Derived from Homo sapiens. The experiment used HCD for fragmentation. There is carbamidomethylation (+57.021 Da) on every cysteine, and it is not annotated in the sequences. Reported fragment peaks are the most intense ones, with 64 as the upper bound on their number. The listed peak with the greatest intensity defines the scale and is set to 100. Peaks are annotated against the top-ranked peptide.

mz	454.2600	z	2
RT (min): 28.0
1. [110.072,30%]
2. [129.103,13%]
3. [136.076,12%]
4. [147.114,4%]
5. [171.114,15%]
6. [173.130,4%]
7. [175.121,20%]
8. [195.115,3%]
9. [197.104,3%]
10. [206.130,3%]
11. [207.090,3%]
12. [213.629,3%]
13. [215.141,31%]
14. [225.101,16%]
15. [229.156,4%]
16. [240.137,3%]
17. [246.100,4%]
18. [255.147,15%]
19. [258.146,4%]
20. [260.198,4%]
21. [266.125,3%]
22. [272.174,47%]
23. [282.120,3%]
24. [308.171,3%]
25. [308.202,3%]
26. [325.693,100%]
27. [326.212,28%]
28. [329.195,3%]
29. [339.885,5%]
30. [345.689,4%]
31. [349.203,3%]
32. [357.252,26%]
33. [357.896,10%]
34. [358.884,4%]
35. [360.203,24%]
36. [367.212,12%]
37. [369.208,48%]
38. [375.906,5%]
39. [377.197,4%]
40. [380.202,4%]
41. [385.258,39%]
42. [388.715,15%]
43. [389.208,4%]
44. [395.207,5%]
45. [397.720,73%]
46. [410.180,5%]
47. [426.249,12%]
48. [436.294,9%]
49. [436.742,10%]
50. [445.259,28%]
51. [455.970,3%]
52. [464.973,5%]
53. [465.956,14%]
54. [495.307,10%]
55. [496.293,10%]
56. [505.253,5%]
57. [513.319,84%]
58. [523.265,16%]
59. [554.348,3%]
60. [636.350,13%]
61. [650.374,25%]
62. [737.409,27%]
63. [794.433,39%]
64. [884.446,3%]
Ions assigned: y1 (175.12); y2 (272.17); y3 (385.26); y4 (513.32); y5 (650.37); y5^2 (325.69); y6 (737.41); y6^2 (369.21); y7 (794.43); y7^2 (397.72); b2 (171.11); b3 (258.15); b4 (395.21); b5 (523.27); b6 (636.35); y2-17 (255.15); y4-18 (495.31); y4-17 (496.29); y6-18^2 (360.20); y7-18^2 (388.72); y7-17^2 (389.21); b3-18 (240.14); b4-18 (377.20); b5-18 (505.25); a4 (367.21); p-18^2 (445.26); int. SH-28 (197.10); int. SH-18 (207.09); int. SH (225.10); int. HQ (266.13); int. GSH (282.12); int. GSHQ (410.18); Imm-H (110.07)
Rank 1: LGSHQLPR
Conf.: probable
Modified residues: none; Monoisotopic mass: 906.5035 Da; Intensity explained: 76%; Taxon: Homo sapiens; Neutral mass: 906.505 Da